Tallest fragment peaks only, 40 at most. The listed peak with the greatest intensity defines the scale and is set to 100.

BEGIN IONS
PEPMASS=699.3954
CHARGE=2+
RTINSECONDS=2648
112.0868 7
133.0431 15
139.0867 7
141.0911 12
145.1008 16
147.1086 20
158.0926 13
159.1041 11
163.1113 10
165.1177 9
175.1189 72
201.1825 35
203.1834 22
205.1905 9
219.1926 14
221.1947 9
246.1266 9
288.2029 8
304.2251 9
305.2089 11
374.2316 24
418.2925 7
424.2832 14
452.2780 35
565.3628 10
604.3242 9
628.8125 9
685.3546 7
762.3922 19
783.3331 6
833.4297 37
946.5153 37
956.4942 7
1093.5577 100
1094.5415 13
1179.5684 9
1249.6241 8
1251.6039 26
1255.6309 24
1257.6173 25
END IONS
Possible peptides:
- (+304.21)-FIAGTGC(+57.02)LVR 99%
Modified residues: an iTRAQ 8-plex tag on the N-terminus and carbamidomethylation on C7 | Chemical formula: C55[13C]7H104N17[15N]O16S | Calculated monoisotopic mass: 1396.7804 Da | Precursor mass error: -2.9 ppm | Share of listed intensity explained: 36% | Bond coverage: 5 of 9 | Measured neutral mass: 1396.776 Da | Residues the ladder does not order: G4-T5, G6-V9
Ion assignments: y(1) = 175.1189, y(9) = 946.5153, y(8) = 833.4297, b(1) = 452.2780, y(7) = 762.3922, C(cam) immonium = 133.0431, a(1) = 424.2832, y(1)-NH3 = 158.0926, b(2) = 565.3628, y(5) = 604.3242, R-NH3 immonium = 112.0868

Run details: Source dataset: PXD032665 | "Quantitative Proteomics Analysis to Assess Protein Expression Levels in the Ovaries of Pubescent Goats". Sampled organism(s): Capra hircus. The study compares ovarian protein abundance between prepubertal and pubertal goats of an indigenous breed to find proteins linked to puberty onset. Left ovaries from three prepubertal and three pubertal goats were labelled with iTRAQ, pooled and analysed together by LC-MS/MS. Sample conditions: strain: Anhui white goat; material: ovary; itraq mix: prepubertal and pubertal ovaries. Digestion was done with trypsin. These spectra were measured on Q Exactive HF.